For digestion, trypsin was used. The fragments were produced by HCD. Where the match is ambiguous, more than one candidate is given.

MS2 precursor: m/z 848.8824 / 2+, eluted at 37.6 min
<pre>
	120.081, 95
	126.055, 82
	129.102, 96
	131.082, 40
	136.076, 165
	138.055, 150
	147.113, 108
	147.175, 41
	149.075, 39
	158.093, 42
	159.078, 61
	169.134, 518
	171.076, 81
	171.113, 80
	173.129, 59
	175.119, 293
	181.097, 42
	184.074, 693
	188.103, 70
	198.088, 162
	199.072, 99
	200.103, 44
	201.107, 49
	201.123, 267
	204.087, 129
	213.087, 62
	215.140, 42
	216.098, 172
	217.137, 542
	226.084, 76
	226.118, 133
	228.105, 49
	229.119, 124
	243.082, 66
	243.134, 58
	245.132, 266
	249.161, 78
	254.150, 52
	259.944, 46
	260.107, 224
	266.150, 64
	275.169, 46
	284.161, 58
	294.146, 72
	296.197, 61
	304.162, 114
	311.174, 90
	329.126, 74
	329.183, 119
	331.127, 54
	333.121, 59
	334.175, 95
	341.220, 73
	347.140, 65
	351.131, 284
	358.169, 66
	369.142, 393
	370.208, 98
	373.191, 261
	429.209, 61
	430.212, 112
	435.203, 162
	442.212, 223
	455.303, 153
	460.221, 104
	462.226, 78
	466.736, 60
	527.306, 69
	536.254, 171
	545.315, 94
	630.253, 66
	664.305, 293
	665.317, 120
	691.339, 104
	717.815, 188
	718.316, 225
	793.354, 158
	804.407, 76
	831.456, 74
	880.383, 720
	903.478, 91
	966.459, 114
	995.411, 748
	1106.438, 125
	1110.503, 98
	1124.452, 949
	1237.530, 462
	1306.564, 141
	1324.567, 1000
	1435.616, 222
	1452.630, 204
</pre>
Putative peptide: LMQSLEDSEQTMER, probability 0.99
Molecular formula: C67H113N19O28S2
Bonds covered: 12 of 13
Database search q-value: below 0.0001
Measured neutral mass: 1695.750 Da
Order not fixed by the main ion series: L1-M2
Matched peaks:
158.09  y1-NH3
173.13  internal SL-CO
175.12  y1
188.10  internal QS-CO
198.09  internal QS-H2O
201.12  internal SL
215.14  internal LE-CO
216.10  internal QS
217.14  a2
243.13  internal LE
245.13  b2
260.11  internal MQ
304.16  y2
311.17  internal QSL-H2O
329.13  internal MQS-H2O
329.18  internal QSL
347.14  internal MQS
373.19  b3
435.20  y3
442.21  b4-H2O
460.22  b4
536.25  y4
664.31  y5
717.82  y12-H2O 2+
718.32  y12-H2O 2+ M+1
793.35  y6
880.38  y7
995.41  y8
1106.44  y9-H2O
1124.45  y9
1237.53  y10
1306.56  y11-H2O
1324.57  y11
1435.62  y12-NH3
1452.63  y12